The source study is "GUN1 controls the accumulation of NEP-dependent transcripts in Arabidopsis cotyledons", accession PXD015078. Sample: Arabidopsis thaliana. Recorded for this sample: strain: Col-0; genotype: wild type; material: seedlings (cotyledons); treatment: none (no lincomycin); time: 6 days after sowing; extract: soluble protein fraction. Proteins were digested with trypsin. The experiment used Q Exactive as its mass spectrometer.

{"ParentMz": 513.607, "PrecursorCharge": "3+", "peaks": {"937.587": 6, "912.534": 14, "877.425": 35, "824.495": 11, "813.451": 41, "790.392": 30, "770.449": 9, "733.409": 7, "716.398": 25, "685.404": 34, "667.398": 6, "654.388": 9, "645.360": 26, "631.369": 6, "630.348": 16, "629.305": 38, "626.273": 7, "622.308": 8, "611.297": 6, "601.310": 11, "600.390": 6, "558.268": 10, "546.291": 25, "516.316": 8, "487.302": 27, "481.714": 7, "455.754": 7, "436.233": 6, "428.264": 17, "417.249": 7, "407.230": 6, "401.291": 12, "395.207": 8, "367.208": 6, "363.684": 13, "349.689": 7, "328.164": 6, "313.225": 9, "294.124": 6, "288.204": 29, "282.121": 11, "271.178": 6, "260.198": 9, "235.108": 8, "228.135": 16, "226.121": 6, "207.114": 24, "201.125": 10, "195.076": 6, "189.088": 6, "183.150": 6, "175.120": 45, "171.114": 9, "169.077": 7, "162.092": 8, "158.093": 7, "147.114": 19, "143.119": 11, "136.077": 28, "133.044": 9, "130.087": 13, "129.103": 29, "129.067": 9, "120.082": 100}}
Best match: SGHLYAPPAVEEIR [0.99]
Modifications: none; Molecular formula: C69H107N19O21; Explained intensity: 37%
Fragment assignments: 136.077 = Y immonium | 158.093 = y1-NH3 | 175.120 = y1 | 271.178 = y2-NH3 | 282.121 = b3 | 288.204 = y2 | 363.684 = b7++ | 367.208 = a4 | 395.207 = b4 | 407.230 = y7++ | 417.249 = y3 | 455.754 = y8++ | 546.291 = y4 | 558.268 = b5 | 601.310 = a6 | 611.297 = b6-H2O | 629.305 = b6 | 645.360 = y5 | 716.398 = y6 | 813.451 = y7